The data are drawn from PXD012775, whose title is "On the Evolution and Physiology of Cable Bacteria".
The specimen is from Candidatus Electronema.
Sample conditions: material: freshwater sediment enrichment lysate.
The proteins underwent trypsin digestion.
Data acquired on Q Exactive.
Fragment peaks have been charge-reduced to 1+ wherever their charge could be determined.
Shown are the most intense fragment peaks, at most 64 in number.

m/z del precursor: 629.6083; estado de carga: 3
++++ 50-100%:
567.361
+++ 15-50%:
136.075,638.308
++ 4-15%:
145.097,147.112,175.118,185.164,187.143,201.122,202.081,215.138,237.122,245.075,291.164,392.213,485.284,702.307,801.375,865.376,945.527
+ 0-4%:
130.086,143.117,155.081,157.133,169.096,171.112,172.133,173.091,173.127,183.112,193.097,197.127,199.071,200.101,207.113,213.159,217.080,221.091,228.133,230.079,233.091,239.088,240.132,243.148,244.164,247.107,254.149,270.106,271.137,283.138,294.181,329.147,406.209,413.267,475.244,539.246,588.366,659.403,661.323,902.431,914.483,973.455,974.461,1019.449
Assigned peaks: y1+ 147.112 | y3+ 291.164 | y4+ 392.213 | y5+ 539.246 | y6+ 702.307 | y7+ 865.376 | b2+ 173.091 | y1-NH3+ 130.086 | y6-CH4SO+ 638.308 | y7-CH4SO+ 801.375 | y9-CH4SO+ 973.455 | y9-H2O+ 1019.449 | b2-H2O+ 155.081 | b3-H2O+ 270.106 | a2+ 145.097 | internal GVA 228.133 | internal GGGV 271.137 | immonium Y 136.075 | y9-CH4SO+ iso1 974.461
Candidate: ATDEYGGGVATYYM(ox)TSGK
Confidence: probable, 90%
Next best: none close
Monoisotopic mass: 1885.8040 Da | Precursor mass error: -0.5 ppm | Share of listed intensity explained: 35% | Bonds covered: 7 of 17 | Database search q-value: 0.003 | Protein: Dissimilatory adenylylsulfate reductase alpha subunit (CDV28_102125, A0A521G4Q1) | Location: 551-568 | Residues the ladder does not order: A1-T2, D3-T11, S16-G17